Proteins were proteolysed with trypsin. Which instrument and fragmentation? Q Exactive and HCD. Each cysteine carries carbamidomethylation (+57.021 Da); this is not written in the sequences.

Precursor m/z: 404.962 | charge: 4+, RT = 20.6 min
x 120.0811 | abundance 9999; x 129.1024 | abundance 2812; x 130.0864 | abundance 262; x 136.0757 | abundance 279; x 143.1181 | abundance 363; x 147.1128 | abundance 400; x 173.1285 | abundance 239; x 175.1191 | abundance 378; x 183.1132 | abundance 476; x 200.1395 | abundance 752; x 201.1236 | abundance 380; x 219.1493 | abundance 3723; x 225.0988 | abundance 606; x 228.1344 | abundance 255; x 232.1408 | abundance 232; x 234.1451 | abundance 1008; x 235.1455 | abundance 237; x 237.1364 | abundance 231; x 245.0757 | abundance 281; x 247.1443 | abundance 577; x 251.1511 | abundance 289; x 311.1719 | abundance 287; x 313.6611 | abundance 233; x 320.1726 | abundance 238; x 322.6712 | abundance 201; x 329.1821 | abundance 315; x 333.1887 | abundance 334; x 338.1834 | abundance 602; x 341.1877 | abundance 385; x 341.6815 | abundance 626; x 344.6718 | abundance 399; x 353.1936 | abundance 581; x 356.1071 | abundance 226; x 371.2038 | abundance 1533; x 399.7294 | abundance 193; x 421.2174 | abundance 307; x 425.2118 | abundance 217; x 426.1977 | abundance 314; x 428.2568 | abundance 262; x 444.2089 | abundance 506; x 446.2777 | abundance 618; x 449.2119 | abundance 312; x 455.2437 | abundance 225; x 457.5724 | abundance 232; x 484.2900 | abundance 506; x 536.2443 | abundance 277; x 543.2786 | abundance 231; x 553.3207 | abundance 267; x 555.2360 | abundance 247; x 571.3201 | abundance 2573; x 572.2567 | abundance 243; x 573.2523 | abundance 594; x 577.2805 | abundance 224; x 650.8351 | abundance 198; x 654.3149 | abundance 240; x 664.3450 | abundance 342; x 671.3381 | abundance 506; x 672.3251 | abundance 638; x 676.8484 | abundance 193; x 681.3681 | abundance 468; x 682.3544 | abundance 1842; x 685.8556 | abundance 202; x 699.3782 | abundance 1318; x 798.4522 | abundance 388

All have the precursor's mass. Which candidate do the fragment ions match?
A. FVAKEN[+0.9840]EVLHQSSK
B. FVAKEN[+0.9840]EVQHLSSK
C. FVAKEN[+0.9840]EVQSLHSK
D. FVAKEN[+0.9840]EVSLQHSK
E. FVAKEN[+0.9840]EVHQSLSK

C

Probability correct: 90%
Labelled peaks: immonium F (120.08), y1-18 (129.10), y1-17 (130.09), y1 (147.11), int SL-28 (173.13), int SL-18 (183.11), int AK (200.14), int SL (201.12), a2 (219.15), int HS (225.10), int VQ (228.13), y2 (234.15), int EN[+0.9840] (245.08), b2 (247.14), int LH (251.15), int AKE-18 (311.17), int SLH-18 (320.17), int AKE (329.18), int SLH (338.18), y6-18^2 (341.19), y6-17^2 (341.68), y3-18 (353.19), y3 (371.20), y7^2 (399.73), int SLHS (425.21), int AKEN[+0.9840] (444.21), b4 (446.28), y8-18^2 (455.24), y12^3 (457.57), y4 (484.29), y5 (571.32), y10-18^2 (577.28), y12-18^2 (676.85), y6-18 (681.37), y6-17 (682.35), y12^2 (685.86), y6 (699.38), y7 (798.45)